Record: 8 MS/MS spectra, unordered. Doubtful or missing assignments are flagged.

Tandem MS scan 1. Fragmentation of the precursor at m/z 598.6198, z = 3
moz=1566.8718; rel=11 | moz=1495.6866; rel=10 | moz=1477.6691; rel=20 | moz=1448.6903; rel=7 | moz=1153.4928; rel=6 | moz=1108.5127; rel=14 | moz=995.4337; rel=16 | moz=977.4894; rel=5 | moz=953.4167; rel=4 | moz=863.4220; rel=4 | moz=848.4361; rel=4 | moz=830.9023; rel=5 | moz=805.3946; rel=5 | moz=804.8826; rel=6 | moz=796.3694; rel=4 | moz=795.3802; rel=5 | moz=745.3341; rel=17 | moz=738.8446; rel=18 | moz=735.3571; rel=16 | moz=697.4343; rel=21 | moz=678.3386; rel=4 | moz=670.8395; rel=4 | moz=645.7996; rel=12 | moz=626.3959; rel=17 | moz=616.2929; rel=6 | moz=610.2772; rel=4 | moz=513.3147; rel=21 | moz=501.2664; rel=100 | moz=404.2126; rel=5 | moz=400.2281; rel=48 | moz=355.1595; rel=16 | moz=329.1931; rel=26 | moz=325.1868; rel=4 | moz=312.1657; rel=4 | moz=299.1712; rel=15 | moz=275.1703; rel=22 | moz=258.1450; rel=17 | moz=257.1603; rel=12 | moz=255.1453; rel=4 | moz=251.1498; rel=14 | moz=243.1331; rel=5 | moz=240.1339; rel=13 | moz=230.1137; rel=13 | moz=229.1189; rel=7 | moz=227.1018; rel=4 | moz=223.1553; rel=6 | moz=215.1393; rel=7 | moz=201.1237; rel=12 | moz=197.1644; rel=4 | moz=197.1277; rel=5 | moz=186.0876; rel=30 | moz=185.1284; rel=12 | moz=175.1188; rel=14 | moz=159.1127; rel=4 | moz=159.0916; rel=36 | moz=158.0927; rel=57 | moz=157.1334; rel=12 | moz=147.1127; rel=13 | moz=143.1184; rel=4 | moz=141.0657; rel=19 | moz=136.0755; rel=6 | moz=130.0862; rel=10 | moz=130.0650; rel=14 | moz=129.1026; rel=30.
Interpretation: NALTQLAESVEDPEQK with a sodium ion in place of a proton (+21.982 Da) (unlocalised) (0.90)
Fragment matches: 129.1026: y1-H2O, 130.0862: y1-NH3, 147.1127: y1, 158.0927: a2, 186.0876: b2, 257.1603: y2-H2O, 258.1450: y2-NH3, 275.1703: y2, 299.1712: b3, 355.1595: internal PEQ, 404.2126: y3, 501.2664: y4, 616.2929: y5, 745.3341: y6, 796.3694: y14-NH3²⁺, 804.8826: y14²⁺, 863.4220: b8, 1153.4928: y10, 1477.6691: y13-H2O, 1495.6866: y13

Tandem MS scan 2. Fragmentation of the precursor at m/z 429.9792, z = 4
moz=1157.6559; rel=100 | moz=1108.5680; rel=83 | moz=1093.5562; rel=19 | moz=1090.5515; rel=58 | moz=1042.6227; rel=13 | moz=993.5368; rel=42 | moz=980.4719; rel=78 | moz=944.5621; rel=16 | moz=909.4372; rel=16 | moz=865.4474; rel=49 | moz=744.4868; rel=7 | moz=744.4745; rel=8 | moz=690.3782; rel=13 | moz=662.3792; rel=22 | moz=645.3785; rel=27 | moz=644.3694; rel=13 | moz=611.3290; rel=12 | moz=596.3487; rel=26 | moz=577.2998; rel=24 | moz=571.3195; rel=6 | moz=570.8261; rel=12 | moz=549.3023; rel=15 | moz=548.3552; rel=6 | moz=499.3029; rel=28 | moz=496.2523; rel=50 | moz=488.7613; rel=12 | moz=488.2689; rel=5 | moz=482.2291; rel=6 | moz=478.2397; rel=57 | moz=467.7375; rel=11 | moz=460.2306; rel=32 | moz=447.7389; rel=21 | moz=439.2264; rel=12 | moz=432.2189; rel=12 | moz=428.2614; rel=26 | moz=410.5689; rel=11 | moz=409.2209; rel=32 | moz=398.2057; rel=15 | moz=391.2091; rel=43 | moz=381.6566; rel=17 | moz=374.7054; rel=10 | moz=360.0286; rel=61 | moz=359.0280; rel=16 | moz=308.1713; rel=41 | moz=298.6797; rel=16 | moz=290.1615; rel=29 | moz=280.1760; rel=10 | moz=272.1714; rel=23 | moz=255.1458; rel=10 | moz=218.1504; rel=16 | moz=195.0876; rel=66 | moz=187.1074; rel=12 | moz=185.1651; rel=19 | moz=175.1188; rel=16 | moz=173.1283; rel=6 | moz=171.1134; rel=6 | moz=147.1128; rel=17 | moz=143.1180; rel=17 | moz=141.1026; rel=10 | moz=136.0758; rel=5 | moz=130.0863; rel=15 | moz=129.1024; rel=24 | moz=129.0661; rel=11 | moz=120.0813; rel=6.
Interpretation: no peptide assigned

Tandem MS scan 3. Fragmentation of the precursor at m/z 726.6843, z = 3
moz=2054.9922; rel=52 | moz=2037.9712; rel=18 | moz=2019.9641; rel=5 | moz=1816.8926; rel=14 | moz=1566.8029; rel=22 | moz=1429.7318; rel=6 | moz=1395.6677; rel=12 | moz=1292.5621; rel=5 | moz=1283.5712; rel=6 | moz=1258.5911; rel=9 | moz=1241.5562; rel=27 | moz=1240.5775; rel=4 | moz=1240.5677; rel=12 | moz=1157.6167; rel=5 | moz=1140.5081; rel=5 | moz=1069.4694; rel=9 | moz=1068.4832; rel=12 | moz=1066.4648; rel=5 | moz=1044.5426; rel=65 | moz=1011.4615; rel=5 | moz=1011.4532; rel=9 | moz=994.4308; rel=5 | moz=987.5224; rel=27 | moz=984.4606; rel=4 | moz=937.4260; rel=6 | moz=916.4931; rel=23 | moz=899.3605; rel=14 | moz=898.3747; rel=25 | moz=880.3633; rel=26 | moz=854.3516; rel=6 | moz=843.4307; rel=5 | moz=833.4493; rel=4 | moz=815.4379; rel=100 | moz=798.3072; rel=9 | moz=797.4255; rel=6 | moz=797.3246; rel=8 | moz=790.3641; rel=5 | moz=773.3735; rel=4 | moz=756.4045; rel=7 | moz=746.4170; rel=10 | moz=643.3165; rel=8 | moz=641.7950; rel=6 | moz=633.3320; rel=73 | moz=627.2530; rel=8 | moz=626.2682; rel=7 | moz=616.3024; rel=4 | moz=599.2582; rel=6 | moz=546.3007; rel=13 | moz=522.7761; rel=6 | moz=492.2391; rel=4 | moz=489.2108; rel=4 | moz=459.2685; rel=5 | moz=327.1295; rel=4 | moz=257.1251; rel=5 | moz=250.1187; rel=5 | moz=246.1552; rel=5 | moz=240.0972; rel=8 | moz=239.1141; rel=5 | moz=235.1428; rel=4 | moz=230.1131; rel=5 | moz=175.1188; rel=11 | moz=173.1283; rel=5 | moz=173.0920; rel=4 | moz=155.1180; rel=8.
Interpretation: QQSYHGNTLGAM[Carbamidomethyl]SISSNVAR (0.35) or something else (0.65)
Fragment matches: 175.1188: y1, 239.1141: b2-H2O, 240.0972: b2-NH3, 246.1552: y2, 257.1251: b2, 327.1295: b3-NH3, 459.2685: y4, 489.2108: b4-H2O, 546.3007: y5, 616.3024: y6-NH3, 626.2682: b5-H2O, 627.2530: b5-NH3, 633.3320: y6, 746.4170: y7, 815.4379: y8-H2O, 833.4493: y8, 898.3747: b8-H2O, 899.3605: b8-NH3, 1011.4615: b9-H2O, 1068.4832: b10-H2O, 1069.4694: b10-NH3, 1140.5081: b11-NH3, 1816.8926: y17-H2O

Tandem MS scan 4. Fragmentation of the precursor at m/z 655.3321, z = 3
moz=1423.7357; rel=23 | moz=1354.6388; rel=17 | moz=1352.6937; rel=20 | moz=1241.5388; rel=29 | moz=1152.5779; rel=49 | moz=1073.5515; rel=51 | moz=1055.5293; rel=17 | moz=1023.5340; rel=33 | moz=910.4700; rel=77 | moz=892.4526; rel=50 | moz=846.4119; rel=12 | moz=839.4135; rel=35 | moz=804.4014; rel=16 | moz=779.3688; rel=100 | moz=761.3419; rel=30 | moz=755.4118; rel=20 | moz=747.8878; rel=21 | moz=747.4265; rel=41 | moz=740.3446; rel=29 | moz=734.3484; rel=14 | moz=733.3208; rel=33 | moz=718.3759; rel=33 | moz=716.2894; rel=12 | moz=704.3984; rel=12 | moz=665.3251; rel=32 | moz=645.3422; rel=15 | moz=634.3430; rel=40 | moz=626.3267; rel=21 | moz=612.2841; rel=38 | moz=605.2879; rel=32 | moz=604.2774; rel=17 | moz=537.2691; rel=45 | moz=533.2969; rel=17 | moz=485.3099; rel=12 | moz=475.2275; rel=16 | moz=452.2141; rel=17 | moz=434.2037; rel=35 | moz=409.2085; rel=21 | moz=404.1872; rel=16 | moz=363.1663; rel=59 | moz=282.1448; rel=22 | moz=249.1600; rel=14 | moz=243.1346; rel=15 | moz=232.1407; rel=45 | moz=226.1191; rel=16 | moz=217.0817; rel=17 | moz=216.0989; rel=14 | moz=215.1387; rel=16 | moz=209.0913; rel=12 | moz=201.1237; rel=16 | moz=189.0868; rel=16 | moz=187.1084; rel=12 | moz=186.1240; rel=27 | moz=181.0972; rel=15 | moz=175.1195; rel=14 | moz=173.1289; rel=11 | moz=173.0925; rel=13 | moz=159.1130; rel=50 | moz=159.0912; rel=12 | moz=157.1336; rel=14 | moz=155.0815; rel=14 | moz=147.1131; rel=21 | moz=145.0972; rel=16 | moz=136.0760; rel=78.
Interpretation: EPATAAATVELAVQHAGN[Deamidated]GR (0.98)
Bond coverage: 12 of 19
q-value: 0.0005
Fragment matches: 175.1195: y1, 209.0913: b2-H2O, 232.1407: y2, 404.1872: y4, 452.2141: b5-H2O, 475.2275: y5, 612.2841: y6, 626.3267: y12²⁺, 740.3446: y7, 747.8878: y15²⁺, 839.4135: y8, 1023.5340: y10, 1152.5779: y11, 1423.7357: y14

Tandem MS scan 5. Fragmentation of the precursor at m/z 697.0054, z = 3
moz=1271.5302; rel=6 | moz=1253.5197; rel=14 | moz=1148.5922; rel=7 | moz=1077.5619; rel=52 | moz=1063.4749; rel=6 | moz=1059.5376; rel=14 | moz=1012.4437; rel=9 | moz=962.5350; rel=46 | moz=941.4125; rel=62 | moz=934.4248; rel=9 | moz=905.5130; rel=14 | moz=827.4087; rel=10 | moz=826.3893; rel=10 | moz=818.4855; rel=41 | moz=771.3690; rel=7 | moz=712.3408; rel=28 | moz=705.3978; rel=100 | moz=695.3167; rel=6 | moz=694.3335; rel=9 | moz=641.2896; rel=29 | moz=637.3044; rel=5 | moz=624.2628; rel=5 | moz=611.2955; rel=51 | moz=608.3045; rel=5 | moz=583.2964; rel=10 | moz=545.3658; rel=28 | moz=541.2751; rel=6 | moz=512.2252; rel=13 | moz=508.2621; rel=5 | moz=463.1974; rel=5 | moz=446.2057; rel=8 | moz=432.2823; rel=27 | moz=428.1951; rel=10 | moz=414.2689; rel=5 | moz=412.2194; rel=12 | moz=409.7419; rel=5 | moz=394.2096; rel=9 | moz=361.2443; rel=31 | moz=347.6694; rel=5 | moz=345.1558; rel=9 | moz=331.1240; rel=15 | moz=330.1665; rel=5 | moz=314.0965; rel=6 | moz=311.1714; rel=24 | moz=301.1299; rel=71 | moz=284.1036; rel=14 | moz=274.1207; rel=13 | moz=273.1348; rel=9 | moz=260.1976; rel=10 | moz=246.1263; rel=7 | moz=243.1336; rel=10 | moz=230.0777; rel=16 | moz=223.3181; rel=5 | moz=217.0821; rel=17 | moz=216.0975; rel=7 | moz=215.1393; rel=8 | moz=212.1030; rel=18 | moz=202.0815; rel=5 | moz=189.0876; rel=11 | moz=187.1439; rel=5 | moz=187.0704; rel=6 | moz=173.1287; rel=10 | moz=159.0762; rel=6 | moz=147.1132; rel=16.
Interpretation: YHPNVTNDADGSIC[Carbamidomethyl]LATLK (0.99)
Bond coverage: 16 of 18
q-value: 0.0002
Fragment matches: 147.1132: y1, 159.0762: internal DA-CO, 187.0704: internal DA, 187.1439: internal TL-CO, 202.0815: internal ND-CO, 212.1030: internal PN, 215.1393: internal TL, 216.0975: internal TN, 230.0777: internal ND, 246.1263: internal IC[Carbamidomethyl]-CO, 260.1976: y2, 273.1348: a2, 274.1207: internal IC[Carbamidomethyl], 301.1299: b2, 311.1714: internal PNV, 331.1240: internal TND, 347.6694: b6-H2O²⁺, 361.2443: y3, 409.7419: y7²⁺, 412.2194: internal PNVT, 414.2689: y4-H2O, 432.2823: y4, 446.2057: internal C[Carbamidomethyl]LAT, 512.2252: b4, 545.3658: y5, 583.2964: a5, 611.2955: b5, 641.2896: internal PNVTND, 694.3335: b6-H2O, 695.3167: b6-NH3, 705.3978: y6, 712.3408: b6, 818.4855: y7, 826.3893: b7, 905.5130: y8, 941.4125: b8, 962.5350: y9, 1012.4437: b9, 1077.5619: y10, 1148.5922: y11, 1253.5197: b12-H2O, 1271.5302: b12

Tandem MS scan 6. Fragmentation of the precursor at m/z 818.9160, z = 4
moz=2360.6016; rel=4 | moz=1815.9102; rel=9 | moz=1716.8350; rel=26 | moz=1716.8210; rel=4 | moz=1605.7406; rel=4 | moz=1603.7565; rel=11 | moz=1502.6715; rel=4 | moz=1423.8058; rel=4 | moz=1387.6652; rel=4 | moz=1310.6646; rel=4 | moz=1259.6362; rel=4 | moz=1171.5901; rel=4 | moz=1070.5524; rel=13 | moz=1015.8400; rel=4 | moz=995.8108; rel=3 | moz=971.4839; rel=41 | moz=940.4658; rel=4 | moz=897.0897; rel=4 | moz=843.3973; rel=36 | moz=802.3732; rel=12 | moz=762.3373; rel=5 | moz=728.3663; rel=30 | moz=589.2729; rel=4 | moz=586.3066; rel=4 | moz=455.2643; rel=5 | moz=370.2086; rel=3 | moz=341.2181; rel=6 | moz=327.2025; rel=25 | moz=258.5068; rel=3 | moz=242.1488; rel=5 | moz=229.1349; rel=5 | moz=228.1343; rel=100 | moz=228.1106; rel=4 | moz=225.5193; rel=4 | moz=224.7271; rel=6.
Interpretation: [Carbamidomethyl]-GLVQLQQEKDNFVITDESTVKDYYNIR (0.70) or something else (0.30)
Fragment matches: 228.1343: b2, 229.1349: b2 M+1, 242.1488: internal QL, 327.2025: b3, 341.2181: internal LVQ, 370.2086: internal QLQ, 455.2643: b4, 586.3066: y9²⁺, 728.3663: y5, 802.3732: y13²⁺, 843.3973: y6, 971.4839: y7, 995.8108: b25³⁺, 1015.8400: y25³⁺, 1070.5524: y8, 1171.5901: y9, 1310.6646: b11, 1387.6652: y11, 1603.7565: y13, 1716.8350: y14, 1815.9102: y15

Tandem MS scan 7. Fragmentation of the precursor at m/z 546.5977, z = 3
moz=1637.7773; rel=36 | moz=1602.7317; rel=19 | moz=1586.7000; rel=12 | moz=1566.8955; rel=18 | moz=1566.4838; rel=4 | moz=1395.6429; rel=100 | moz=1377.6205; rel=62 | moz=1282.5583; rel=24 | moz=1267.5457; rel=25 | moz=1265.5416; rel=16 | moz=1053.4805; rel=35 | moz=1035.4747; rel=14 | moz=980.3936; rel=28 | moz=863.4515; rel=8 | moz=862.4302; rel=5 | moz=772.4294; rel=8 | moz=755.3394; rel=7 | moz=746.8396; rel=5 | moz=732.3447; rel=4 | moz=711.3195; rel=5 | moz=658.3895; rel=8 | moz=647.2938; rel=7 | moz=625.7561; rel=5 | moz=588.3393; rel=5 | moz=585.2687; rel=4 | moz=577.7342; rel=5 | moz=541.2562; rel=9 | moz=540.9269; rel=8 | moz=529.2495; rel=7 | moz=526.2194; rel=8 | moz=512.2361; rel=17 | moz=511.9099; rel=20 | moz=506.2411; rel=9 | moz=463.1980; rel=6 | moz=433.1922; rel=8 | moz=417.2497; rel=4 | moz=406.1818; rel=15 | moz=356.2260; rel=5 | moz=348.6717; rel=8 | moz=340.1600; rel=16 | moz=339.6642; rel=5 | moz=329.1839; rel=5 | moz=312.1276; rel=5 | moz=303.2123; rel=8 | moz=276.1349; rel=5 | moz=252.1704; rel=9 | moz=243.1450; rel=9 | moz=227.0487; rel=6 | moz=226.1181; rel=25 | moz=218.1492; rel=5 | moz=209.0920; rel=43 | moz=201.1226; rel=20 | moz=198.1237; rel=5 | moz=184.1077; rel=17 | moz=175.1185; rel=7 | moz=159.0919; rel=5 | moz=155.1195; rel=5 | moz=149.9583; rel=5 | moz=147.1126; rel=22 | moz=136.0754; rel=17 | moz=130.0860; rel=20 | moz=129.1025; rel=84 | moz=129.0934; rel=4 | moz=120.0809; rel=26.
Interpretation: NKLNDLEDALQQAK + a calcium ion in place of two protons (+37.947 Da) (site open) (0.90)
Fragment matches: 129.1025: y1-H2O, 130.0860: y1-NH3, 147.1126: y1, 201.1226: y2-NH3, 218.1492: y2, 226.1181: b2-NH3, 243.1450: b2, 329.1839: y3-NH3, 356.2260: b3, 406.1818: y7²⁺, 526.2194: b9²⁺, 540.9269: p-NH3³⁺, 541.2562: p-NH3³⁺ M+1, 658.3895: y6, 980.3936: b8, 1035.4747: y9-H2O, 1053.4805: y9, 1265.5416: y11-NH3, 1282.5583: y11, 1377.6205: y12-H2O, 1395.6429: y12, 1637.7773: p

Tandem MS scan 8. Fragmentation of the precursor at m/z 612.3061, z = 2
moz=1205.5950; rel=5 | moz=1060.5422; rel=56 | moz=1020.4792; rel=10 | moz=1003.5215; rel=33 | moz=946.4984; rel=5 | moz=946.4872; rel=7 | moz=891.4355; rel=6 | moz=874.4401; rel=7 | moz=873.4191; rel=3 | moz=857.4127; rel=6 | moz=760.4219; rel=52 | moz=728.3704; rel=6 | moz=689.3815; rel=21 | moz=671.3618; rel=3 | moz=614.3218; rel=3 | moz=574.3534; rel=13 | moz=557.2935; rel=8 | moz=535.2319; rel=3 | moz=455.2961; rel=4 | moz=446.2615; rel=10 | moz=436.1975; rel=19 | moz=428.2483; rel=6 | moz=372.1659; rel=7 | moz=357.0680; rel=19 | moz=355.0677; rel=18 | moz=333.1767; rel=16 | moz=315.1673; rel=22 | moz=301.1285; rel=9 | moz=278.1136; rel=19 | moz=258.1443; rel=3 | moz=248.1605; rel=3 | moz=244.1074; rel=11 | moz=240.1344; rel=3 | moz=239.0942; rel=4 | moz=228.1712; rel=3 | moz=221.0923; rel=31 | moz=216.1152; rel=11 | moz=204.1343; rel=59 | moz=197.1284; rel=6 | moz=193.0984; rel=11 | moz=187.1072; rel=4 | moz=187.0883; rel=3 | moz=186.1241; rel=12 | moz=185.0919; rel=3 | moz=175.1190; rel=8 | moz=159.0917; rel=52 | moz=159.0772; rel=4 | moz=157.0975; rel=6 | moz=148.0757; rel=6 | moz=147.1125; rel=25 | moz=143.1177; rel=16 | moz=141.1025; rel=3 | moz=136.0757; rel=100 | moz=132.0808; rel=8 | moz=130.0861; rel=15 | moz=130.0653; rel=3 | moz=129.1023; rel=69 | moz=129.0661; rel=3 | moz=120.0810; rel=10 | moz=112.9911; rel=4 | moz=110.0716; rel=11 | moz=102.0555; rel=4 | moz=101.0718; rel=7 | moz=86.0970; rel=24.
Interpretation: YGGWADKIEGK (0.99)
Bond coverage: 10 of 10
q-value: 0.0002
Fragment matches: 86.0970: imm. L/I, 102.0555: imm. E, 129.1023: y1-H2O, 130.0861: y1-NH3, 136.0757: imm. Y, 147.1125: y1, 159.0917: imm. W, 186.1241: y2-H2O, 187.1072: y2-NH3, 193.0984: a2, 204.1343: y2, 216.1152: internal GW-CO, 221.0923: b2, 244.1074: internal GW, 278.1136: b3, 301.1285: internal GGW, 315.1673: y3-H2O, 333.1767: y3, 372.1659: internal GGWA, 428.2483: y4-H2O, 446.2615: y4, 535.2319: b5, 574.3534: y5, 689.3815: y6, 760.4219: y7, 873.4191: b8-H2O, 891.4355: b8, 946.4984: y8, 1003.5215: y9, 1020.4792: b9, 1060.5422: y10

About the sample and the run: Sample source (organism): Verticillium dahliae JR2. The proteins underwent trypsin digestion. Analysis was carried out on Q Exactive HF. Fragments with a clear isotope pattern were recalculated as singly charged ions.